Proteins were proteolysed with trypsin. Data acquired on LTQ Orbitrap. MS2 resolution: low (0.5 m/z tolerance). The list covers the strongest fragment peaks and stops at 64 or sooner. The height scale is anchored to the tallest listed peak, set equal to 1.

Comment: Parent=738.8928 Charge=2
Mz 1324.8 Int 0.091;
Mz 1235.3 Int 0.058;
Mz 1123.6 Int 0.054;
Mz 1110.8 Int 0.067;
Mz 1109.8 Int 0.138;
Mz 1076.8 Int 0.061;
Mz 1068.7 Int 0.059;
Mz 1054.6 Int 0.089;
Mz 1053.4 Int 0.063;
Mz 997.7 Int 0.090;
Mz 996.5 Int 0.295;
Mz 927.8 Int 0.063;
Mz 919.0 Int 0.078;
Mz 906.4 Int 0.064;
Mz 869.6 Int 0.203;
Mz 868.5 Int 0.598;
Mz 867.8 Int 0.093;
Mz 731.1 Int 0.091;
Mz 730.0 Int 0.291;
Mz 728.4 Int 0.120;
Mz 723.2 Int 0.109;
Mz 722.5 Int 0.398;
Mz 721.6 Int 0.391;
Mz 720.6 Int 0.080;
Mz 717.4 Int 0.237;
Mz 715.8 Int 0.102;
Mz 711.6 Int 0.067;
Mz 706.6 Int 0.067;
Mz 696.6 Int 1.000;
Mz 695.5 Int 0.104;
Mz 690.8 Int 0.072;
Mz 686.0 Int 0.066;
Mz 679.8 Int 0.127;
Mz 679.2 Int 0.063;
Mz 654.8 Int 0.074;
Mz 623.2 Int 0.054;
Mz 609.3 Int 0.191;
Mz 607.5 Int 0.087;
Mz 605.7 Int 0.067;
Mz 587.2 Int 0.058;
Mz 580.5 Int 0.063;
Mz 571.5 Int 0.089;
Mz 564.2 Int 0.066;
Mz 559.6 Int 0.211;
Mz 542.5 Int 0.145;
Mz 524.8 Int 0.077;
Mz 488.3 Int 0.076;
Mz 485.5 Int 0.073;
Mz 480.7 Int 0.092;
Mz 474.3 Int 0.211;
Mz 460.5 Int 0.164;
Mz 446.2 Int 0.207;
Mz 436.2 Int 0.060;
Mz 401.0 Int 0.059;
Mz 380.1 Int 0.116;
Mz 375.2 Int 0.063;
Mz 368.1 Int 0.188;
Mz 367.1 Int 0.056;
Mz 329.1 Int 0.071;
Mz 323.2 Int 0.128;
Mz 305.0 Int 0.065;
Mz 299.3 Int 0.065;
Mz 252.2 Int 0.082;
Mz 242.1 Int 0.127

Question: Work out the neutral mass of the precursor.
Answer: By the relation M = (m/z − 1.00728) × 2, M is 1475.771 Da.

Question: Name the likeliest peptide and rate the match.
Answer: GYFIQPTVFGDVK[+6.0201] (prob. 0.99)

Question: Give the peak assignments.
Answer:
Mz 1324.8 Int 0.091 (b(12));
Mz 1235.3 Int 0.058 (unassigned);
Mz 1123.6 Int 0.054 (unassigned);
Mz 1110.8 Int 0.067 (y(10) isotope);
Mz 1109.8 Int 0.138 (y(10));
Mz 1076.8 Int 0.061 (unassigned);
Mz 1068.7 Int 0.059 (unassigned);
Mz 1054.6 Int 0.089 (unassigned);
Mz 1053.4 Int 0.063 (b(9));
Mz 997.7 Int 0.090 (y(9) isotope);
Mz 996.5 Int 0.295 (y(9));
Mz 927.8 Int 0.063 (unassigned);
Mz 919.0 Int 0.078 (unassigned);
Mz 906.4 Int 0.064 (b(8));
Mz 869.6 Int 0.203 (y(8) isotope);
Mz 868.5 Int 0.598 (y(8));
Mz 867.8 Int 0.093 (unassigned);
Mz 731.1 Int 0.091 (unassigned);
Mz 730.0 Int 0.291 (precursor-H2O++);
Mz 728.4 Int 0.120 (unassigned);
Mz 723.2 Int 0.109 (unassigned);
Mz 722.5 Int 0.398 (unassigned);
Mz 721.6 Int 0.391 (unassigned);
Mz 720.6 Int 0.080 (unassigned);
Mz 717.4 Int 0.237 (unassigned);
Mz 715.8 Int 0.102 (unassigned);
Mz 711.6 Int 0.067 (unassigned);
Mz 706.6 Int 0.067 (unassigned);
Mz 696.6 Int 1.000 (unassigned);
Mz 695.5 Int 0.104 (unassigned);
Mz 690.8 Int 0.072 (unassigned);
Mz 686.0 Int 0.066 (unassigned);
Mz 679.8 Int 0.127 (unassigned);
Mz 679.2 Int 0.063 (unassigned);
Mz 654.8 Int 0.074 (unassigned);
Mz 623.2 Int 0.054 (unassigned);
Mz 609.3 Int 0.191 (b(5));
Mz 607.5 Int 0.087 (unassigned);
Mz 605.7 Int 0.067 (unassigned);
Mz 587.2 Int 0.058 (unassigned);
Mz 580.5 Int 0.063 (unassigned);
Mz 571.5 Int 0.089 (y(5));
Mz 564.2 Int 0.066 (unassigned);
Mz 559.6 Int 0.211 (unassigned);
Mz 542.5 Int 0.145 (unassigned);
Mz 524.8 Int 0.077 (unassigned);
Mz 488.3 Int 0.076 (unassigned);
Mz 485.5 Int 0.073 (unassigned);
Mz 480.7 Int 0.092 (unassigned);
Mz 474.3 Int 0.211 (unassigned);
Mz 460.5 Int 0.164 (unassigned);
Mz 446.2 Int 0.207 (unassigned);
Mz 436.2 Int 0.060 (unassigned);
Mz 401.0 Int 0.059 (unassigned);
Mz 380.1 Int 0.116 (unassigned);
Mz 375.2 Int 0.063 (unassigned);
Mz 368.1 Int 0.188 (b(3));
Mz 367.1 Int 0.056 (y(3));
Mz 329.1 Int 0.071 (unassigned);
Mz 323.2 Int 0.128 (unassigned);
Mz 305.0 Int 0.065 (unassigned);
Mz 299.3 Int 0.065 (unassigned);
Mz 252.2 Int 0.082 (y(2));
Mz 242.1 Int 0.127 (unassigned)

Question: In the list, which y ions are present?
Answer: y2, y3, y5, y8, y9 and y10.

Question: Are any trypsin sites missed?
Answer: Missed sites: 0.

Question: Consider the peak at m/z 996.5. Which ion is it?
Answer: The identity of the m/z 996.5 peak is y(9): the last 9 residues (QPTVFGDVK), charge 1+.

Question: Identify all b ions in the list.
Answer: b3, b5, b8, b9 and b12.